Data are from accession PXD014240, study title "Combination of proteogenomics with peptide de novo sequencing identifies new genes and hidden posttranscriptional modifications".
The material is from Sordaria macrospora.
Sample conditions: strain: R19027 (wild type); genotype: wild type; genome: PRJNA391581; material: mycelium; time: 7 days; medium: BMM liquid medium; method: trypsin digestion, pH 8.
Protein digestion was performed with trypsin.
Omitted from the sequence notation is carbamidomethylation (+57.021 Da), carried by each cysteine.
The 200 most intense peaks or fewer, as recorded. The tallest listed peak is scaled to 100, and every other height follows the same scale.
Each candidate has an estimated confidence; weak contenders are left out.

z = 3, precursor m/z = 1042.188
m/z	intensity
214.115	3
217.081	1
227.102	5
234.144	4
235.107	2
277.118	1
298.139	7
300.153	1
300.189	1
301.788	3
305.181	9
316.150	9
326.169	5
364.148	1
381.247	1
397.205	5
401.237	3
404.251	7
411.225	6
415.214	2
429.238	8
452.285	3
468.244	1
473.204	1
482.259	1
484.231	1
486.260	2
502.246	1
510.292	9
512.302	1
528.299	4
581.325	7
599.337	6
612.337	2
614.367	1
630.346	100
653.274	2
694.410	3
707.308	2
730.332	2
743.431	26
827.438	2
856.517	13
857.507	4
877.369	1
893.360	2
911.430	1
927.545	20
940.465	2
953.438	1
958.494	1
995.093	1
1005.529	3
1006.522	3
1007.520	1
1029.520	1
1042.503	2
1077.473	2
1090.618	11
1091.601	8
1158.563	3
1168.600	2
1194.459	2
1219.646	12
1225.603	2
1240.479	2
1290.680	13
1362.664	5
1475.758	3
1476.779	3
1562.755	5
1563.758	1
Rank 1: ESVIVALDMAEFEQSGQAEYALIPEVASK
P(correct): 99%
Mods: none
Elemental formula: C138H218N32O48S
Calculated mass: 3123.5322 Da
Explained intensity: 81%
Backbone bonds with an ion: 21 of 28
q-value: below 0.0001
Source protein: Deoxyhypusine hydroxylase (LIA1, A0A8S9A426)
Annotated peaks:
630.346: y6
743.431: y7
927.545: y9
1290.680: y12
856.517: y8
1219.646: y11
1090.618: y10
305.181: y3
316.150: b3
510.292: b5-H2O
429.238: b4
298.139: b3-H2O
581.325: b6-H2O
404.251: y4
411.225: b4-H2O
599.337: b6
1562.755: b14
326.169: internal PEV
397.205: internal PEVA
227.102: internal PE
234.144: y2
528.299: b5
1475.758: y14
1158.563: b11
694.410: b7-H2O
401.237: a4
827.438: b8
612.337: y6-H2O
940.465: b9-H2O
235.107: internal YA
300.153: internal ALD
958.494: b9
1029.520: b10
277.118: internal EF
217.081: b2
364.148: internal AEY
300.189: internal SVI
1563.758: b14 iso1